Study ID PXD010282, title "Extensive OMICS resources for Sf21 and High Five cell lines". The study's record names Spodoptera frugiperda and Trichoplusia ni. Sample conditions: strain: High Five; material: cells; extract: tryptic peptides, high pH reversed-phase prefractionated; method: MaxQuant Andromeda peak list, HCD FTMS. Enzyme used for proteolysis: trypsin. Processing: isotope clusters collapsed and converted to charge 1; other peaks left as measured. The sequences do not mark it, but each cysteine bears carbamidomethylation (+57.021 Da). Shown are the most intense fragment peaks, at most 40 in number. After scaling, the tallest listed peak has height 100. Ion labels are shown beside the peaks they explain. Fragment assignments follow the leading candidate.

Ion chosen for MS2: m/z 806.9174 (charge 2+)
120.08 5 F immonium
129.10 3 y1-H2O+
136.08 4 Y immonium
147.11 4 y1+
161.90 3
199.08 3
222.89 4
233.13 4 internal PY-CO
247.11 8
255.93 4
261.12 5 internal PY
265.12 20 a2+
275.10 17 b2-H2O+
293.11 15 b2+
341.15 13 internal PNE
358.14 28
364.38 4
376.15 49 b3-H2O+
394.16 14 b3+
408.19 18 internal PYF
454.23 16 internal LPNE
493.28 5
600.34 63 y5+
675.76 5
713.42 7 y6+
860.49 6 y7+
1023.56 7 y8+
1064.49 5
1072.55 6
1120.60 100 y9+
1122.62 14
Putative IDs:
1. EYTVPYFLPNEIK | 99%
Intensity explained: 81% | Backbone bonds with an ion: 8 of 12 | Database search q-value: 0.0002 | Protein match: SET domain-containing protein 4 (LOC113502545, A0A7E5WII9) | Protein positions: 138-150 | Taxon: Trichoplusia ni | Observed mass: 1611.820 Da | Order not shown by the fragments: E1-Y2, P9-I12